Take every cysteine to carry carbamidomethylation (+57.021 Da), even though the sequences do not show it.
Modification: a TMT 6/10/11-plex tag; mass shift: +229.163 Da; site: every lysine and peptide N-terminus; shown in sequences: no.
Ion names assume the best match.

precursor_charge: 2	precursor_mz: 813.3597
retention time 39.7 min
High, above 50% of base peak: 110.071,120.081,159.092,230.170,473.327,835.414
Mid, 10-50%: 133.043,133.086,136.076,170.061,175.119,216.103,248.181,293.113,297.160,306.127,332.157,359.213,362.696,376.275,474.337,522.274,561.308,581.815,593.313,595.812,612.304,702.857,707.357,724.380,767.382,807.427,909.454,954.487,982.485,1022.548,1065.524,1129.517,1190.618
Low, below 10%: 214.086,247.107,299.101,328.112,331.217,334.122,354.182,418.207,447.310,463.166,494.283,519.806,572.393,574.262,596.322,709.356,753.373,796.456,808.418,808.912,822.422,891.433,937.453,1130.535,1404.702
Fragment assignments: 359.21: b1 +E, 522.27: b2 +Y, 593.31: b3 +A, 707.36: b4 +N, 835.41: b5 +Q, 982.49: b6 +F, 1129.52: b7 +M[+15.9949], 293.11: y2-H2O, 1065.52: b7-CH4SO, 331.22: a1, 494.28: a2, 954.49: a6, 463.17: internal M[+15.9949]WE, 120.08: imm F, 136.08: imm Y, 159.09: imm W, 230.17: whole tag
Peptide: EYANQFM[+15.9949]WEY (confidence 0.98)
PTMs: oxidation on M7 | Monoisotopic mass: 1624.7071 Da | Bond coverage: 7 of 9 | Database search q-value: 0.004 | Protein's organism: Homo sapiens | Measured neutral mass: 1624.705 Da

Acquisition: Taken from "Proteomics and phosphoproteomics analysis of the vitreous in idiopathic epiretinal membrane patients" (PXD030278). The sample was prepared from Homo sapiens. The sample: material: vitreous humor. Digestion of the proteins employed trypsin. Fragmentation was carried out by HCD, with Orbitrap Exploris 480 as the instrument.